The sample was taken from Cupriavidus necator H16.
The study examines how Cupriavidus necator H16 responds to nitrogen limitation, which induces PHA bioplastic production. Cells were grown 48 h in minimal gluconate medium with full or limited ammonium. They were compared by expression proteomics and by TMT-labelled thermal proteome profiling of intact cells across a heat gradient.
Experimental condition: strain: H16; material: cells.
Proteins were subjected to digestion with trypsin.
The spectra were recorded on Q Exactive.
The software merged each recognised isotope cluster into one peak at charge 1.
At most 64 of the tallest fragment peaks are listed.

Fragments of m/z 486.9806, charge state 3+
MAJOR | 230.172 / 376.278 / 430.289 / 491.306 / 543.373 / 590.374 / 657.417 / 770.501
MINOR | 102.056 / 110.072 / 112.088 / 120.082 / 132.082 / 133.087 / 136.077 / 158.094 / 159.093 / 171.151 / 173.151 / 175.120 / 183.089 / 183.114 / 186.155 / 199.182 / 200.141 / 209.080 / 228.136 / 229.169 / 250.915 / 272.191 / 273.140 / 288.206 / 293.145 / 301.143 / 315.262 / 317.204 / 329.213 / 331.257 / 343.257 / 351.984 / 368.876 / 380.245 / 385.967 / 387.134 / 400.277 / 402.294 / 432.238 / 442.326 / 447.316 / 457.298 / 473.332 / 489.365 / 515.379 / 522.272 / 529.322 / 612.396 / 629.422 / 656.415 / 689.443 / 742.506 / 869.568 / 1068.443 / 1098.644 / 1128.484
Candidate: [+229.1629]-SILNIVVDK[+229.1629] (99%)
PTMs: a TMT 6/10/11-plex tag on the N-terminus and a TMT 6/10/11-plex tag on K9; Elemental formula: C61[13C]8H121N13[15N]2O18; Error: -1.6 ppm; Share of listed intensity explained: 76%; Bond coverage: 8 of 8; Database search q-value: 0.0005; Precursor neutral mass: 1457.920 Da
Interpreted peaks: 200.141: int LN-CO | 228.136: int LN | 230.172: intact tag | 317.204: b1 | 376.278: y1 | 402.294: a2 | 430.289: b2 | 491.306: y2 | 515.379: a3 | 543.373: b3 | 590.374: y3 | 629.422: a4 | 657.417: b4 | 689.443: y4 | 742.506: a5 | 770.501: b5 | 869.568: b6